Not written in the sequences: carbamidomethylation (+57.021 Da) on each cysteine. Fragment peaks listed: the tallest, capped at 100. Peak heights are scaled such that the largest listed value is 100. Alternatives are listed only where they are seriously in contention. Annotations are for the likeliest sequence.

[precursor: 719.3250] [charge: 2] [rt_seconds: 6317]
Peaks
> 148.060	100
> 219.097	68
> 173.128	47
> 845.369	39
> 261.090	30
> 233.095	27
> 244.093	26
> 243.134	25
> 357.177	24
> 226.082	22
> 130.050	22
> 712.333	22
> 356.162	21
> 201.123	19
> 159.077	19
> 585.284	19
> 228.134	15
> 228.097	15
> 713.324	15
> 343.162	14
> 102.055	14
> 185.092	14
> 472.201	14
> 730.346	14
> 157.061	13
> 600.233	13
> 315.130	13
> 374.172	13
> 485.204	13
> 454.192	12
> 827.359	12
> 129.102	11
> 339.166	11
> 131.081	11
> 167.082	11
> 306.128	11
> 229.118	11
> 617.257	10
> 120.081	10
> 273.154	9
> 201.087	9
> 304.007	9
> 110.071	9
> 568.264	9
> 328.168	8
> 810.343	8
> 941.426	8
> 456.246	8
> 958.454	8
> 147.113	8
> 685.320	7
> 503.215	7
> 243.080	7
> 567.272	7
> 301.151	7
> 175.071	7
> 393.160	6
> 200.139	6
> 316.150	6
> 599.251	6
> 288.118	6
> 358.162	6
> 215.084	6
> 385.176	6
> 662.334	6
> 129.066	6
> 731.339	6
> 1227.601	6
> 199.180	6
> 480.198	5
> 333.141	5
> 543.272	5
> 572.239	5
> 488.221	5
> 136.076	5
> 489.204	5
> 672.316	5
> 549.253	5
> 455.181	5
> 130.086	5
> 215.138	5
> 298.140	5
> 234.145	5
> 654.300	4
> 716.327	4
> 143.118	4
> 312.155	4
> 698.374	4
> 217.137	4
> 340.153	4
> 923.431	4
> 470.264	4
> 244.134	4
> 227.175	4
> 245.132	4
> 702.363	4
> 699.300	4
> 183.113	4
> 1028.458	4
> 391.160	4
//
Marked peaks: y1 (148.060), y2 (219.097), y3 (306.128), y4 (393.160), y5 (480.198), b2 (261.090), b3 (374.172), b4 (503.215), b5 (617.257), b6 (730.346), b7 (845.369), b8 (958.454), y1-H2O (130.050), y2-H2O (201.087), y3-H2O (288.118), b2-H2O (243.080), b3-H2O (356.162), b4-H2O (485.204), b5-H2O (599.251), b5-NH3 (600.233), b6-H2O (712.333), b6-NH3 (713.324), b7-H2O (827.359), b8-NH3 (941.426), b9-NH3 (1028.458), a1 (102.055), a2 (233.095), SA-CO internal (131.081), SS-H2O internal (157.061), SA internal (159.077), LS-CO internal (173.128), SS internal (175.071), LS-H2O internal (183.113), NL-CO internal (200.139), LS internal (201.123), LE-CO internal (215.138), ML-CO internal (217.137), EN-H2O internal (226.082), NL internal (228.134), LD internal (229.118), LE internal (243.134), EN internal (244.093), ML internal (245.132), DLS-H2O internal (298.140), DLS internal (316.150), SSSA internal (333.141), LEN-H2O internal (339.166), NLD internal (343.162), LEN internal (357.177), NLDL internal (456.246), LENL internal (470.264), ENLD internal (472.201)
First choice: EMLENLDLSSSAE
Estimated confidence: 0.99
Formula: C58H96N14O26S; Calculated monoisotopic mass: 1436.6341 Da; Precursor error: +0.9 ppm; Cleavages seen: 11 of 12; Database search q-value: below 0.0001; Order not shown by the fragments: E1-M2

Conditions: Sample origin: Helicobacter cinaedi CCUG 18818 = ATCC BAA-847. Sample details: strain: ATCC BAA-847. Digestion was done with trypsin. Spectrometer: Q Exactive HF.